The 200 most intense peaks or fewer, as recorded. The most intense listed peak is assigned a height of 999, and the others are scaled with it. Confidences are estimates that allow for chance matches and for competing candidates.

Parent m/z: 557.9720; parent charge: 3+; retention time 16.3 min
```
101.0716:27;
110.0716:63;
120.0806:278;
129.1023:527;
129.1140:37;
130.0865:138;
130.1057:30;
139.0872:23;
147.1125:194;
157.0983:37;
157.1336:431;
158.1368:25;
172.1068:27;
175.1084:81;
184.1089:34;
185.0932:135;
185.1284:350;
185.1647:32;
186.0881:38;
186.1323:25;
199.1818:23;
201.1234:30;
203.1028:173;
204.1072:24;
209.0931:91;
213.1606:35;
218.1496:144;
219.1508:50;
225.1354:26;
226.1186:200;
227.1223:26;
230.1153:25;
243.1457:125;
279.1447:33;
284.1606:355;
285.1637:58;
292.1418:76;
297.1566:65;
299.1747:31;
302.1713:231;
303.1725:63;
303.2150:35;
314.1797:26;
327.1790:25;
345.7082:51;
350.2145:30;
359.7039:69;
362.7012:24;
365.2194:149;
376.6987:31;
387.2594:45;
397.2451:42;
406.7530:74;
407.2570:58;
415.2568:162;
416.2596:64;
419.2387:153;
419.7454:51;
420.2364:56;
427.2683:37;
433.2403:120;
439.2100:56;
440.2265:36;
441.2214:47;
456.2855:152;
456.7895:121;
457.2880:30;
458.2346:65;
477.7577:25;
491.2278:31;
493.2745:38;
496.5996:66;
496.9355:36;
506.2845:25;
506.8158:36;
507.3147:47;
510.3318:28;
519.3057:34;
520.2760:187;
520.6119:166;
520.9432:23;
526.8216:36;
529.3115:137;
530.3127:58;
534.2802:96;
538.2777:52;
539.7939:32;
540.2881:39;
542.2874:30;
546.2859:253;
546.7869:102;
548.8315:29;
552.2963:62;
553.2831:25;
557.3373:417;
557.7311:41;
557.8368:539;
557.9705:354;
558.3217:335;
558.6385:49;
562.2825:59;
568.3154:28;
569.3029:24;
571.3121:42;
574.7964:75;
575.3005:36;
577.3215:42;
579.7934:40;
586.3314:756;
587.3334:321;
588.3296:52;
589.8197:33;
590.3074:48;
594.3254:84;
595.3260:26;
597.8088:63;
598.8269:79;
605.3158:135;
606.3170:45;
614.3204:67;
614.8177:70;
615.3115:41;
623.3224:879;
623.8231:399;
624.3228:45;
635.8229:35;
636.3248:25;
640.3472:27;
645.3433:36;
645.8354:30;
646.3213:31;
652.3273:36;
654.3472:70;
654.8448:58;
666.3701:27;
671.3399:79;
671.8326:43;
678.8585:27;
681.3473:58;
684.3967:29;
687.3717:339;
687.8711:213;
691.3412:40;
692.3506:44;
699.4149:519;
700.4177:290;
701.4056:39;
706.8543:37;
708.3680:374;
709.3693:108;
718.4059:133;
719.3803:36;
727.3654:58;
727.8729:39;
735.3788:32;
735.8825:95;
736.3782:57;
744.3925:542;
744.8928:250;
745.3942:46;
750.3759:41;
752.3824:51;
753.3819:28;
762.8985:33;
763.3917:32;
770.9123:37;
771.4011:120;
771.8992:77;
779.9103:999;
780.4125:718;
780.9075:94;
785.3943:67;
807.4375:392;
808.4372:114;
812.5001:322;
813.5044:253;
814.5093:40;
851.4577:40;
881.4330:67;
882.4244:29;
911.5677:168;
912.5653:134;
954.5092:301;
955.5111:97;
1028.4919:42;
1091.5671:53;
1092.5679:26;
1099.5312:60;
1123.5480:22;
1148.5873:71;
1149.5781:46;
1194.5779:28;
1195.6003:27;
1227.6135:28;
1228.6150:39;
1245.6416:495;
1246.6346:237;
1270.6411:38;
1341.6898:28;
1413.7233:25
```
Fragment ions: y1 = 147.1125, y2 = 218.1496, y3 = 365.2194, y4 = 493.2745, y5 = 594.3254, y6 = 708.3680, y7 = 807.4375, y8 = 954.5092, y8^2 = 477.7577, y9 = 1091.5671, y9^2 = 546.2859, y10 = 1148.5873, y10^2 = 574.7964, y11 = 1245.6416, y11^2 = 623.3224, y12^2 = 687.3717, y13^2 = 744.3925, y13^3 = 496.5996, y14^2 = 779.9103, y14^3 = 520.2760, b2 = 185.1284, b3 = 299.1747, b4 = 427.2683, b7 = 718.4059, b7^2 = 359.7039, b8^2 = 433.2403, b10^2 = 539.7939, b12^2 = 654.3472, y1-18 = 129.1023, y1-17 = 130.0865, y2-17 = 201.1234, y6-17 = 691.3412, y11-17 = 1228.6150, y11-18^2 = 614.3204, y12-17^2 = 678.8585, y13-17^2 = 735.8825, y14-18^2 = 770.9123, y14-17^2 = 771.4011, b12-18^2 = 645.3433, b12-17^2 = 645.8354, a2 = 157.1336, p-17^3 = 552.2963, p^3 = 557.9705, int AN = 186.0881, int TQ = 230.1153, int NK = 243.1457, int PGH = 292.1418, int KPGH = 420.2364, int PGHF = 439.2100, int NTQF = 491.2278, int PGHFV = 538.2777, immonium Q = 101.0716, immonium H = 110.0716, immonium F = 120.0806, y1-18 13C = 130.1057, a2 13C = 158.1368, b2 13C = 186.1323, y2 13C = 219.1508, y13^3 13C = 496.9355, y14^3 13C = 520.6119, y14^3 13C2 = 520.9432, y9^2 13C = 546.7869, y10^2 13C = 575.3005, y5 13C = 595.3260, y11-18^2 13C = 614.8177, y11^2 13C = 623.8231, y11^2 13C2 = 624.3228, b12^2 13C = 654.8448, y12^2 13C = 687.8711, y6 13C = 709.3693, y13-17^2 13C = 736.3782, y13^2 13C = 744.8928, y13^2 13C2 = 745.3942, y14-17^2 13C = 771.8992, y14^2 13C = 780.4125, y14^2 13C2 = 780.9075, y7 13C = 808.4372, y8 13C = 955.5111, y9 13C = 1092.5679, y11 13C = 1246.6346
Best match: IANKPGHFVNTQFAK
Probability correct: 99%
PTMs: none; Formula: C77H118N22O20; Intensity explained: 55%; Source protein: Multifunctional fusion protein (fabZ, F0RCQ3); Location: 286-300; Observed mass: 1670.894 Da; Termini: one end was not made by the enzyme; Residues the ladder does not order: none

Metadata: The study covers Cellulophaga lytica and Pseudosulfitobacter pseudonitzschiae. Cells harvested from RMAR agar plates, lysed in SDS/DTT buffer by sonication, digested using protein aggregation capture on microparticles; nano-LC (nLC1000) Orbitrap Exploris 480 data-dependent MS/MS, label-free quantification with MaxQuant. Experimental condition: material: cells from agar colonies; medium: RMAR agar (1.2% agar). Protein digestion was performed with trypsin. Note that the data were acquired on Orbitrap Exploris 480 with HCD fragmentation.